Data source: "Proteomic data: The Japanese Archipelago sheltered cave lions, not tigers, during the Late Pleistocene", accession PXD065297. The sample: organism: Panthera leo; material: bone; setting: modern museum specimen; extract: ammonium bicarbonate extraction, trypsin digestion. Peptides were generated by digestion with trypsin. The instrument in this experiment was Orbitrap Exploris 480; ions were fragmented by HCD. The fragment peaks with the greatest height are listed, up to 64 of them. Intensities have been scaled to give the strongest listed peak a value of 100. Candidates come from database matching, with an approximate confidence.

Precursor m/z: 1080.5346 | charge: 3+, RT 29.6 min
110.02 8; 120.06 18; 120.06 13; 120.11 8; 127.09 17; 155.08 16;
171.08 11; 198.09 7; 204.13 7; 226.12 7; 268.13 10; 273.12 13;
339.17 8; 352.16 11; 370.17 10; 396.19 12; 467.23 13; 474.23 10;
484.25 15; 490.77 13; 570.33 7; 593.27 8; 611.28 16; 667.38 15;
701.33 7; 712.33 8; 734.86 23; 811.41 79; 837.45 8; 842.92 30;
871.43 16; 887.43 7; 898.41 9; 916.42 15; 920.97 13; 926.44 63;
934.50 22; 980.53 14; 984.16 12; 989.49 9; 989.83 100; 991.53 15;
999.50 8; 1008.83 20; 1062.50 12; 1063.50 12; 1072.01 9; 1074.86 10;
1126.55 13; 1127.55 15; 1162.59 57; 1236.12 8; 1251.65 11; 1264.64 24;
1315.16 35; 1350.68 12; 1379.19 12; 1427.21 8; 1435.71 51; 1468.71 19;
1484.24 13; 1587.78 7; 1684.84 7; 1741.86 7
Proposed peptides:
  GSAGSPGATGFPGAAGRVGPP[Oxidation]GPSGNAGPP[Oxidation]GPP[Oxidation]GPVGK (very low, 30%)
  other (medium, 70%)
Precursor neutral mass: 3238.582 Da
Explained peaks:
ion	m/z
b3-H2O	198.09
y2	204.13
b4	273.12
y6	570.33
y7	667.38
y9	837.45
y19++	842.92
y20++	871.43
y21++	920.97
y10	934.50
y11	991.53
y35+++	1008.83
precursor-NH3+++	1074.86
y34++	1484.24
y18	1587.78
y19	1684.84
y20	1741.86